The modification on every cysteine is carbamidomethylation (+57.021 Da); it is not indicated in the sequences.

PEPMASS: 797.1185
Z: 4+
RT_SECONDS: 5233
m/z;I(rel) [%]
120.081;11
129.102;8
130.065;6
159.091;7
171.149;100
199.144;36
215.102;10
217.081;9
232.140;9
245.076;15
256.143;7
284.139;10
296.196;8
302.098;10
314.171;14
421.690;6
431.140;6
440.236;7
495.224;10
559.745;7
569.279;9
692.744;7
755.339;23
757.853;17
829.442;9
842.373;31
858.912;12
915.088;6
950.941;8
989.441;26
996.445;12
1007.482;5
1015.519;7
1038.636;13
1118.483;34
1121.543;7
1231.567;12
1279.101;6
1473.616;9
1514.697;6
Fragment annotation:
171.149	a2
199.144	b2
1118.483	y10
842.373	y8
989.441	y9
755.339	y7
757.853	y13^2
245.076	internal DE
314.171	b3
1231.567	y11
996.445	y26^3
120.081	imm. F
284.139	internal PW
495.224	y9^2
302.098	internal DEG
215.102	internal VD
217.081	internal DE-CO
232.140	y2
569.279	y5
950.941	y16^2
1121.543	y19^2
559.745	y10^2
159.091	imm. W
440.236	y4
256.143	internal PW-CO
915.088	y24^3
1514.697	y13
1279.101	y22^2
431.140	internal DEGE
421.690	y8^2
1007.482	y17^2
ID: VVDEGEDAEDLLKEEPWIEFSGEEAHGR
Estimated probability: 0.99
PTMs: none | Calculated monoisotopic mass: 3184.4473 Da | Error: -0.7 ppm | Backbone bonds with an ion: 16 of 27 | Stretches of unproven order: G5-E6, D7-E9, D10-L11, K13-E15, P16-W17, G22-E23, A25-H26, G27-R28

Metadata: The sample derives from Marchantia polymorpha. Recorded for this sample: run type: fraction series; material: thallus with rhizoids; pooled conditions: Tak-1, Tak-2, Mpfer-1, Mpmri-1; extract: strong cation exchange fractionation; fraction: SCX fraction 7. Protein digestion was performed with trypsin. Recorded with HCD fragmentation (instrument: Q Exactive Plus).